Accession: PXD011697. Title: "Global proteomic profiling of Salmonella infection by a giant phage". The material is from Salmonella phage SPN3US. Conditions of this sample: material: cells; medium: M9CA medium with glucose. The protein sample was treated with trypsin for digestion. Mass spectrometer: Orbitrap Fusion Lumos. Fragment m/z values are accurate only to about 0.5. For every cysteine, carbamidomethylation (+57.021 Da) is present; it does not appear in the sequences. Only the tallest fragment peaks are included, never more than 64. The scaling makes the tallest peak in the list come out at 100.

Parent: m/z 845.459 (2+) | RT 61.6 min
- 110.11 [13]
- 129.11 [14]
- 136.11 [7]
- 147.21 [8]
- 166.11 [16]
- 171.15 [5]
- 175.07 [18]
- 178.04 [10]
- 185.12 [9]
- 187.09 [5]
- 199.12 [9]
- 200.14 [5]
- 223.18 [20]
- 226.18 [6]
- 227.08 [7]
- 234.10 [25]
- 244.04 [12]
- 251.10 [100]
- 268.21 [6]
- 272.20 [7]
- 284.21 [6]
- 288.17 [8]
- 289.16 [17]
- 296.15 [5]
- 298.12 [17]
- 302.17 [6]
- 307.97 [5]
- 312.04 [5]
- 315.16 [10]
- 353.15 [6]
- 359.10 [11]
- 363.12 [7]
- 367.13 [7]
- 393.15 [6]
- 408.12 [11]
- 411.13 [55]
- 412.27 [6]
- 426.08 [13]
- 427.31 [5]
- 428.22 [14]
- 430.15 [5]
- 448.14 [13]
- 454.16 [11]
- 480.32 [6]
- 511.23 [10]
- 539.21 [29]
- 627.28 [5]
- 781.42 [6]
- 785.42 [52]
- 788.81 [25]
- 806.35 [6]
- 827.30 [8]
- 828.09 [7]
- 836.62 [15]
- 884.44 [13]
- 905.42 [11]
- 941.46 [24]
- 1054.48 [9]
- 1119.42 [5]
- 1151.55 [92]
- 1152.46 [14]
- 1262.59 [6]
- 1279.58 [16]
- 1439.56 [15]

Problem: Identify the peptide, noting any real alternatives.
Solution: {"LHCQPLGVPTVEALR": "99%"}

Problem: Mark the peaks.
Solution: y1 (175.07), y2 (288.17), y3 (359.10), y7 (785.42), y8 (884.44), y9 (941.46), y10 (1054.48), y11 (1151.55), y12 (1279.58), y14^2 (788.81), b2 (251.10), b3 (411.13), b4 (539.21), b7 (806.35), b8 (905.42), y12-NH3 (1262.59), b2-NH3 (234.10), b3-H2O (393.15), a2 (223.18), a4 (511.23), parent-H2O^2 (836.62), immonium H (110.11), b3 isotope (412.27), y11 isotope (1152.46)

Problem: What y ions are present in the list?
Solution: y1, y2, y3, y7, y8, y9, y10, y11, y12 and y14.